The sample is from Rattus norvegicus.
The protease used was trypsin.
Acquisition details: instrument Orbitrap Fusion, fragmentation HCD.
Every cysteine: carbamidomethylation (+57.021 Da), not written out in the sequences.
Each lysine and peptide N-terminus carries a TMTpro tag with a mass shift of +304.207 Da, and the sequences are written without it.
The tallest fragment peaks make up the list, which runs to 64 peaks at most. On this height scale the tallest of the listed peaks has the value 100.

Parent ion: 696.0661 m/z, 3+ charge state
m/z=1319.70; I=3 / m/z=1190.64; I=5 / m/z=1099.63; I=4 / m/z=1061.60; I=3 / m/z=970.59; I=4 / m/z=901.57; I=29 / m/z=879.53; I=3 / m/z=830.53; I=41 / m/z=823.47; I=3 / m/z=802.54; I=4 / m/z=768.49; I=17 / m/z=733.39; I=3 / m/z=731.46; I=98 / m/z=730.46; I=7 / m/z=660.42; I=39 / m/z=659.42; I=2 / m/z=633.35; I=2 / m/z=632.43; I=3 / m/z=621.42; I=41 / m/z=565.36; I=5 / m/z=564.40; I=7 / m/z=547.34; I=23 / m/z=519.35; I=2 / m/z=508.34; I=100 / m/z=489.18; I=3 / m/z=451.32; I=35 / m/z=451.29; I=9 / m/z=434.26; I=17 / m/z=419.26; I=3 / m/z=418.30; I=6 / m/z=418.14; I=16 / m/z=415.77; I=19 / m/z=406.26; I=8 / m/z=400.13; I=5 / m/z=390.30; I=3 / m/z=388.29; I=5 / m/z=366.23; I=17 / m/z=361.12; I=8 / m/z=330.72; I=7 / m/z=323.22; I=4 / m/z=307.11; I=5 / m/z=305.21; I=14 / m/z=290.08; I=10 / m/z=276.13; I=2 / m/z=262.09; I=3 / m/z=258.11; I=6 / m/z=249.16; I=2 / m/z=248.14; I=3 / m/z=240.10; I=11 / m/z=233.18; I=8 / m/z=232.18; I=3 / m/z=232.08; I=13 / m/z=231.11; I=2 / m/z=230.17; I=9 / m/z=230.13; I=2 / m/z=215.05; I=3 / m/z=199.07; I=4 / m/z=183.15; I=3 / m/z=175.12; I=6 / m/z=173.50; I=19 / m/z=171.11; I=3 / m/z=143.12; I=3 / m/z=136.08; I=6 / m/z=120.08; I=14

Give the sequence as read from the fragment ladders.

For precursor m/z 696.0661 and charge 3+: neutral mass 2085.176 Da.

y ladder, starting at 19.018 for water plus a proton, read from the C-terminus:
y1 451.32: +432.30 = K(+304.21)
y2 508.34: +57.02 = G
y3 621.42: +113.08 = L/I
y4 768.49: +147.07 = F
The whole peptide (MH+) lies 1317.69 above the last y ion, matching a stretch that the mass alone does not identify

Starting from a proton (1.007), the b series reads from the N-terminus:
b1 434.26: +433.25 = E with the terminal +304.21
b2 547.34: +113.08 = L/I
b3 660.42: +113.08 = L/I
b4 731.46: +71.04 = A
b5 830.53: +99.07 = V
b6 901.57: +71.04 = A
b7 1061.60: +160.03 = C(+57.02)
b8 1190.64: +129.04 = E

Joining the ladders at b 1190.64 and y 768.49: 128.06 = Q

It matches ELLAVACEQFLGK, which is 2085.179 Da by calculation. The mass differences alone cannot distinguish L from I.

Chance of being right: 99%
Annotated peaks: 508.34 y2, 731.46 b4, 621.42 y3, 830.53 b5, 660.42 b3, 451.32 y1, 901.57 b6, 547.34 b2, 768.49 y4, 434.26 b1, 418.14 int CEQ, 120.08 imm F, 305.21 cleaved tag, 232.08 int AC, 240.10 int EQ-H2O, 290.08 int CE, 406.26 a1, 361.12 int ACE, 258.11 int EQ, 1190.64 b8, 400.13 int CEQ-H2O, 802.54 a5, 489.18 int ACEQ, 262.09 int CE-CO, 879.53 y5-NH3, 632.43 a3, 248.14 int QF-CO, 1061.60 b7, 171.11 int AV, 143.12 int AV-CO, 519.35 a2, 276.13 int QF